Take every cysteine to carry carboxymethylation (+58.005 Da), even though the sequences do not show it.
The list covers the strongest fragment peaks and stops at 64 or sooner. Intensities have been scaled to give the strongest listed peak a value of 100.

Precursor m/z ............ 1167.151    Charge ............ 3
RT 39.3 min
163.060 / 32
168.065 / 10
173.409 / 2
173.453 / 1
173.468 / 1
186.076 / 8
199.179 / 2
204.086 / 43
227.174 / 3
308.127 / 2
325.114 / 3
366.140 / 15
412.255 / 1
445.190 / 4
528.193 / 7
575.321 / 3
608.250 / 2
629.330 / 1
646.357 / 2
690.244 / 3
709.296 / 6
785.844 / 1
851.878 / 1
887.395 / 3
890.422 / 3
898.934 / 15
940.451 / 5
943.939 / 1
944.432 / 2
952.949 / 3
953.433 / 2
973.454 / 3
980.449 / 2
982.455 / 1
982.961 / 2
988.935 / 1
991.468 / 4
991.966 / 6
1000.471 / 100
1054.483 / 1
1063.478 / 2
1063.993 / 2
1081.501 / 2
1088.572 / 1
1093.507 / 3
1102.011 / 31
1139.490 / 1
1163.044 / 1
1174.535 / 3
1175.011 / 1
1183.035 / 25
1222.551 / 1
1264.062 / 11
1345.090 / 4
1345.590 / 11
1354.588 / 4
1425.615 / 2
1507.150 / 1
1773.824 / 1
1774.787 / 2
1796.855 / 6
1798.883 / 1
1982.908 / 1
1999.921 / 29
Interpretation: LLANYASQN[Glycan:HexNAc2Hex8]ITYHCK
Probability: 90%
Molecular formula: C143H227N23O75S | Matched intensity: 75% | Protein: Collagen alpha-2(I) chain (COL1A2, P08123) | Organism: Homo sapiens | Precursor neutral mass: 3498.431 Da | Residues whose order the peaks leave open: A3-N4, S7-I10, C14-K15
Explained peaks: y2 308.127, y3 445.190, y4 608.250, y5 709.296, y10 1222.551, y13^2 785.844, b2 227.174, b4 412.255, b5 575.321, b6 646.357, b10 1088.572, b6-NH3 629.330, a2 199.179, HexNAc-2H2O oxonium 168.065, HexNAc-H2O oxonium 186.076, HexNAc oxonium 204.086, HexHexNAc oxonium 366.140, Hex2HexNAc oxonium 528.193, Y0^2 898.934, Y1^2 1000.471, Y2^2 1102.011, Y3^2 1183.035, Y4^2 1264.062, Y5^2 1345.090, Y0 1796.855, Y1 1999.921, Y5^2 iso1 1345.590

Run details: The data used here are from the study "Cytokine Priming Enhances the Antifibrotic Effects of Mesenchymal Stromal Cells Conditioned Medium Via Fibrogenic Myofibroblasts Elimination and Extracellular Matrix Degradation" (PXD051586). The analysed material came from Homo sapiens. The sample: strain: adipose-derived mesenchymal stromal cells; material: conditioned medium; treatment: none (resting); extract: proteins retained on 3 kDa filter. Protease used: trypsin. Instrument for these spectra: Orbitrap Fusion.